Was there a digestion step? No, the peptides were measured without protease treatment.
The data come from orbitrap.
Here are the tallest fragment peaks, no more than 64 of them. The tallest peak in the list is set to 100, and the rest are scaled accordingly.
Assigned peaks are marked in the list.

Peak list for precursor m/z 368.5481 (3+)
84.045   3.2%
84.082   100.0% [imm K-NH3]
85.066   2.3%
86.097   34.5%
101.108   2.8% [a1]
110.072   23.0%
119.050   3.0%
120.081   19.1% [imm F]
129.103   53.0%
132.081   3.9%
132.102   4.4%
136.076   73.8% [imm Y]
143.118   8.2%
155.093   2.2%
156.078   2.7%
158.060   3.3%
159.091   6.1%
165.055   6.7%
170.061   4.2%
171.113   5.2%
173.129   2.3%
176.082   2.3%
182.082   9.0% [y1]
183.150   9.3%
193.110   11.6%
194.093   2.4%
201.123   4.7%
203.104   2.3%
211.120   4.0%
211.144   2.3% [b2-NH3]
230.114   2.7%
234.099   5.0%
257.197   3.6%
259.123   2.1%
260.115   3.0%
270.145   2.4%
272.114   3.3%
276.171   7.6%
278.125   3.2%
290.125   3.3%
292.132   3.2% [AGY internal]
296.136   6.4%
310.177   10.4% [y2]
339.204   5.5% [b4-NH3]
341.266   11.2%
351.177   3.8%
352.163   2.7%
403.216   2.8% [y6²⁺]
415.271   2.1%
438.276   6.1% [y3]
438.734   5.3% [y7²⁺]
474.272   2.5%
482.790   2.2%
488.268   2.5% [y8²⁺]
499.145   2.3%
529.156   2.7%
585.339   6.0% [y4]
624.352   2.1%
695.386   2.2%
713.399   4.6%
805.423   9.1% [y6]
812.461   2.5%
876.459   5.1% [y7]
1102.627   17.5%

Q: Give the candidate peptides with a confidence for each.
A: KVAGYFKKY
ID confidence: 99%

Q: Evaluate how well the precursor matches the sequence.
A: Using the theoretical m/z of 368.5464, one obtains an error of +4.5 ppm.